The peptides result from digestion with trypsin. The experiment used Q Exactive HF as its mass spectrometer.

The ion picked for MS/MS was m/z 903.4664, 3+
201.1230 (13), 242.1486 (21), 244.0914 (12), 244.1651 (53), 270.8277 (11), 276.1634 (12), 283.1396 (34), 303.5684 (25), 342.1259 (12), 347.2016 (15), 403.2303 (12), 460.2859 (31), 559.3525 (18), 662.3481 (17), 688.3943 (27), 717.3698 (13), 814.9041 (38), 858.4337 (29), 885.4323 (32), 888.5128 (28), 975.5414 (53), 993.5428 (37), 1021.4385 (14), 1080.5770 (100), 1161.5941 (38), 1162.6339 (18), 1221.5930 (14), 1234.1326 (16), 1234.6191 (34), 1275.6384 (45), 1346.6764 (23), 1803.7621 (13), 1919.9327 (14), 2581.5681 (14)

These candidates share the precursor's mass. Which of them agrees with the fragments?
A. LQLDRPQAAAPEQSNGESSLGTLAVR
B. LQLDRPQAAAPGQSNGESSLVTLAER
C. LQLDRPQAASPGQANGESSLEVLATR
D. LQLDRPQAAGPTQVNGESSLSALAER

C
Matching b and y ions: 5 for A, 10 for B, 17 for C and 4 for D.

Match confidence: 0.99
Assigned peaks: 201.1230 (internal-SL); 242.1486 (b2); 276.1634 (y2); 283.1396 (internal-PGQ); 347.2016 (y3); 460.2859 (y4); 559.3525 (y5); 688.3943 (y6); 717.3698 (b14^2+); 814.9041 (y16^2+); 858.4337 (y17^2+); 885.4323 (y18-17^2+); 888.5128 (y8); 975.5414 (y9); 993.5428 (b9); 1080.5770 (b10); 1161.5941 (y11); 1234.1326 (y24^2+); 1275.6384 (y12); 1346.6764 (y13)